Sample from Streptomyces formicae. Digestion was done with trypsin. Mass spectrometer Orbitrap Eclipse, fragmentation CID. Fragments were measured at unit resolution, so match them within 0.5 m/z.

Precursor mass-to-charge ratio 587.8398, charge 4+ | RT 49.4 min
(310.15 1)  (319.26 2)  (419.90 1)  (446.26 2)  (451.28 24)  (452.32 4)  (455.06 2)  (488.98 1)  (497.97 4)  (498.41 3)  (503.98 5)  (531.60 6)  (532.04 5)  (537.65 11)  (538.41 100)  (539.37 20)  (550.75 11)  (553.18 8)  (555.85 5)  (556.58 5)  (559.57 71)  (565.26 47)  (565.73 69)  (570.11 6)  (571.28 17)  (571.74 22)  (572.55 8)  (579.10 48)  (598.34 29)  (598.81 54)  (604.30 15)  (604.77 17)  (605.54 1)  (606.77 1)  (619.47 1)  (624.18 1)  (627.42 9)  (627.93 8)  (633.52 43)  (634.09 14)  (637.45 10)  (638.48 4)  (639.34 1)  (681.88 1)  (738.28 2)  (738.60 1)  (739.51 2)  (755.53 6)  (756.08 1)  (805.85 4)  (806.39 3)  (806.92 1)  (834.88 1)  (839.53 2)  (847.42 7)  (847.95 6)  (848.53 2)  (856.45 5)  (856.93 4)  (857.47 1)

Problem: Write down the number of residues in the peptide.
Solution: 13 amino acid residues.

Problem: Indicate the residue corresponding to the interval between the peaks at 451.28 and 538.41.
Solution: The spacing of 87.13 matches serine (S), whose residue mass is 87.03.

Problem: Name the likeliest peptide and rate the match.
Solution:
  (tmtpro)-K(tmtpro)AHENSSFTTVSK(tmtpro) | 0.99

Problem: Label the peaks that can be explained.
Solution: 451.28 y1 | 538.41 y2 | 637.45 y3 | 319.26 y3^2 | 755.53 b8^2 | 856.45 b10^2 | 604.77 b11^3 | 633.52 b12^3 | 571.74 b10^3 or y8-H2O^2 | 452.32 y1 M+1 | 539.37 y2 M+1

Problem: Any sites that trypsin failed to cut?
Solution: Count: 1. Location: after K1.